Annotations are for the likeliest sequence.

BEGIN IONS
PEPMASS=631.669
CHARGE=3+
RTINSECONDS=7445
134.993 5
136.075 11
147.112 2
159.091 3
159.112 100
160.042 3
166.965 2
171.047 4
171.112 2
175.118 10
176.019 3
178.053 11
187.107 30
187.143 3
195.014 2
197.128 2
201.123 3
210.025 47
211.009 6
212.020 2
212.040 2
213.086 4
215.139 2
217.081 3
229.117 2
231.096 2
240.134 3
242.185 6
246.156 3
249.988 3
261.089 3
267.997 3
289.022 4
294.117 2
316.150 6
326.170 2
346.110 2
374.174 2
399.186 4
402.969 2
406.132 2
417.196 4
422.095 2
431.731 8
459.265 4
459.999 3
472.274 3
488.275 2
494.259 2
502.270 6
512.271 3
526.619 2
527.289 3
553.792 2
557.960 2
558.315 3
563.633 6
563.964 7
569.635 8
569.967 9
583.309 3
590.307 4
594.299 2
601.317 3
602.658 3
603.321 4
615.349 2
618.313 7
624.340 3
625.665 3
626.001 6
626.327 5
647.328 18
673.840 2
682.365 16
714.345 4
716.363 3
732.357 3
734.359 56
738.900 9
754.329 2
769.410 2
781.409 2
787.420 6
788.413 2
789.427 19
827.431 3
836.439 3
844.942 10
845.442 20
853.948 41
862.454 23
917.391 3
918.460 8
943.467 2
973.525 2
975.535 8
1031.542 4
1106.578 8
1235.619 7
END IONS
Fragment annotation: 175.118 is y_1 +R; 246.156 is y_2 +A; 459.265 is y_4 +NV; 590.307 is y_5 +M; 647.328 is y_6 +G; 734.359 is y_7 +S; 862.454 is y_8 +K; 431.731 is y_8++; 975.535 is y_9 +I; 488.275 is y_9++; 1106.578 is y_10 +M; 553.792 is y_10++; 1235.619 is y_11 +E; 618.313 is y_11++; 682.365 is y_12++ +K; 738.900 is y_13++ +L; 789.427 is y_14++ +T; 526.619 is y_14+++; 853.948 is y_15++ +E; 569.635 is y_15+++; 602.658 is y_16+++ +V; 187.107 is b_2 +SV; 316.150 is b_3 +E; 417.196 is b_4 +T; 787.420 is b_7 +LKE; 918.460 is b_8 +M; 1031.542 is b_9 +I; 844.942 is y_15-H2O++; 399.186 is b_4-H2O; 512.271 is b_5-H2O; 769.410 is b_7-H2O; 159.112 is a_2; 625.665 is parent-H2O+++; 171.112 is internal VA; 187.143 is internal TL-CO; 197.128 is internal TL-H2O; 201.123 is internal VE-CO; 213.086 is internal ET-H2O; 215.139 is internal TL; 229.117 is internal VE; 231.096 is internal ET; 242.185 is internal LK; 261.089 is internal EM; 374.174 is internal EMI; 472.274 is internal ETLK; 502.270 is internal LKEM; 569.967 is y_15+++ iso1; 626.001 is parent-H2O+++ iso1; 845.442 is y_15-H2O++ iso1
Candidates, best first:
1. SVETLKEMIKSGMNVAR [almost certain]
Mods: none
Chemical formula: C79H141N23O26S2
Calculated monoisotopic mass: 1891.9860 Da
Matched intensity: 71%
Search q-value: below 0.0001
Taxon: Homo sapiens
Precursor neutral mass: 1891.985 Da
Stretches of unproven order: N14-V15

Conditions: Species in the dataset: Homo sapiens and Mus musculus. enzyme=trypsin. Data were collected on Q Exactive.